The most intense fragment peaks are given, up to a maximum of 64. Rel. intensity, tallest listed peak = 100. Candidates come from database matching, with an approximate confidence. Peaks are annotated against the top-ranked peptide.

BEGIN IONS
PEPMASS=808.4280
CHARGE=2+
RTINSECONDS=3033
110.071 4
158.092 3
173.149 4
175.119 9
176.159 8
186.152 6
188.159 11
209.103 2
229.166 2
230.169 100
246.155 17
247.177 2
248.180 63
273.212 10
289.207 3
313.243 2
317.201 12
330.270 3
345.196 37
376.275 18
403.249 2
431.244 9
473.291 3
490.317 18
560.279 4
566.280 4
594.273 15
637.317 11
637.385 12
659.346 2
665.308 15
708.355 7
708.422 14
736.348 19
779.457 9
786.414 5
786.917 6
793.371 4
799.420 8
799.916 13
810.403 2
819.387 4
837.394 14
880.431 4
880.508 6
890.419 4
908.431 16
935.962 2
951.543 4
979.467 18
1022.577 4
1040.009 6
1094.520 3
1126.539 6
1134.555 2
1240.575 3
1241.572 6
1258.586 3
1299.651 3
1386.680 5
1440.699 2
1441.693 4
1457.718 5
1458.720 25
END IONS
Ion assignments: 376.275 y1 | 490.317 y2 | 637.385 y3 | 708.422 y4 | 779.457 y5 | 880.508 y6 | 951.543 y7 | 1022.577 y8 | 1299.651 y10 | 317.201 b1 | 431.244 b2 | 594.273 b3 | 665.308 b4 | 736.348 b5 | 837.394 b6 | 908.431 b7 | 979.467 b8 | 1126.539 b9 | 1240.575 b10 | 473.291 y2-NH3 | 819.387 b6-H2O | 890.419 b7-H2O | 289.207 a1 | 403.249 a2 | 566.280 a3 | 637.317 a4 | 708.355 a5 | 880.431 a7 | 799.420 precursor-H2O^2 | 799.916 precursor-NH3^2 | 230.169 tag ion
First choice: (tmt)-SNM(diox)AATAAFNK(tmt)
Probability: 90%
Mods: a TMT 6/10/11-plex tag on the N-terminus, dioxidation on M3 and a TMT 6/10/11-plex tag on K11
Formula: C63[13C]8H116N16[15N]2O22S
Precursor error: -1.7 ppm
Intensity explained: 59%
Cleavages seen: 10 of 10
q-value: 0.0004
Neutral mass: 1614.841 Da
Order taken from the database: none

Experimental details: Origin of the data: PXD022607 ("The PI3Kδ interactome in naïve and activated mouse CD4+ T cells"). The sample was taken from Mus musculus. Conditions of this sample: material: CD4+ T cell blasts; extract: streptavidin affinity purification; mixed: p110δ-AviTag vs control pull-down, unstimulated vs TCR-stimulated. Protease used: trypsin. Instrument used: Q Exactive Plus. Fragmentation used: HCD.